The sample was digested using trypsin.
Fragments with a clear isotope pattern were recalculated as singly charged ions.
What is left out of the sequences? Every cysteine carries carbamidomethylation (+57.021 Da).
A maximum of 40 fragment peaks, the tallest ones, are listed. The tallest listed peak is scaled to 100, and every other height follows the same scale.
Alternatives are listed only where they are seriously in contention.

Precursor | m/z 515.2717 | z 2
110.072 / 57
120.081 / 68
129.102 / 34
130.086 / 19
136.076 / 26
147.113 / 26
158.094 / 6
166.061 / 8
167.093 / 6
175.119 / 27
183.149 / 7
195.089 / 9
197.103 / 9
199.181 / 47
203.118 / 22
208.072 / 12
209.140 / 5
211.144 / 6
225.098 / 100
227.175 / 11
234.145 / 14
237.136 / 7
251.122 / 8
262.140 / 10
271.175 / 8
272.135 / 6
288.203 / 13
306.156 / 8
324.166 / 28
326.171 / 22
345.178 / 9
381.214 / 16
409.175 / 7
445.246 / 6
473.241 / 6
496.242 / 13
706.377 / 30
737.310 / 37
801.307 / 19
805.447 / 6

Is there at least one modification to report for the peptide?
The answer is no.

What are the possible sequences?
1. SHVPLDFSK | secure

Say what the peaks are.
110.072 is imm H | 120.081 is imm F | 129.102 is y1-H2O | 130.086 is y1-NH3 | 147.113 is y1 | 183.149 is int(PL-CO) | 197.103 is a2 | 209.140 is int(HV-CO) | 211.144 is int(PL) | 225.098 is b2 | 234.145 is y2 | 237.136 is int(HV) | 306.156 is b3-H2O | 324.166 is b3 | 326.171 is int(PLD) | 345.178 is y6-NH3 2+ | 381.214 is y3 | 473.241 is int(PLDF) | 496.242 is y4 | 706.377 is y6 | 805.447 is y7

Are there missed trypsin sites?
There are none.